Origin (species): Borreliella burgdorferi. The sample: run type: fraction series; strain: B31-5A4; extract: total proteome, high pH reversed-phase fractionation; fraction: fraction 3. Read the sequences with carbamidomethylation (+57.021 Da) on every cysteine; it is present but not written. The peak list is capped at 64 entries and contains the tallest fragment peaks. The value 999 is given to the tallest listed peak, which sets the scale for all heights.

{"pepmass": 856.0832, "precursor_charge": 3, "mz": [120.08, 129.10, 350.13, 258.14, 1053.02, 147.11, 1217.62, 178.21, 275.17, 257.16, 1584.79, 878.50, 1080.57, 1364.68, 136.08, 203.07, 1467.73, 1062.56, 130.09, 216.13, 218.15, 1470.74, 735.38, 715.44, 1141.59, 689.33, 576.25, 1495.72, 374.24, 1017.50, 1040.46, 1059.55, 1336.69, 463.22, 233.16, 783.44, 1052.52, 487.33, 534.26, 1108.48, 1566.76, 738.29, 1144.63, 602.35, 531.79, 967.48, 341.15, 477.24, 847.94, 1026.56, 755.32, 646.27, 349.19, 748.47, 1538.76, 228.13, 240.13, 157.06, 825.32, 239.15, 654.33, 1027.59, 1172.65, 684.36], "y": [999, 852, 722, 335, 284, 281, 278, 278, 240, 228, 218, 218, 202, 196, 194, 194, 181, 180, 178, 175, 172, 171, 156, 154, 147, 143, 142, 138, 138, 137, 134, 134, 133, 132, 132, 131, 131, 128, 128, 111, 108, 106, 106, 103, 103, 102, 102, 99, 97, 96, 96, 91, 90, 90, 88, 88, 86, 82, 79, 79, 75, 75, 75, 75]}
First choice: SDFIASKEDDYSKW(+15.99)YLDIVQK [0.99]
Modifications: oxidation on W14
Monoisotopic mass: 2565.2275 Da
Mass error: +0.1 ppm
Bonds covered: 13 of 20
Precursor neutral mass: 2565.228 Da
Order not shown by the fragments: S1-D2, S6-D10, Y11-K13
Explained peaks:
ion	m/z
Imm-F	120.08
y(1)-18	129.10
y(1)-17	130.09
Imm-Y	136.08
y(1)	147.11
b(2)	203.07
int SK	216.13
int VQ	228.13
y(2)-18	257.16
y(2)-17	258.14
y(2)	275.17
b(3)	350.13
y(3)	374.24
b(4)	463.22
y(4)	487.33
y(8)-18^2	531.79
b(5)	534.26
y(5)	602.35
y(6)	715.44
y(7)	878.50
b(17)^2	1040.46
y(17)^2	1052.52
y(17)^2 iso1	1053.02
y(8)-18	1062.56
y(8)	1080.57
b(10)	1108.48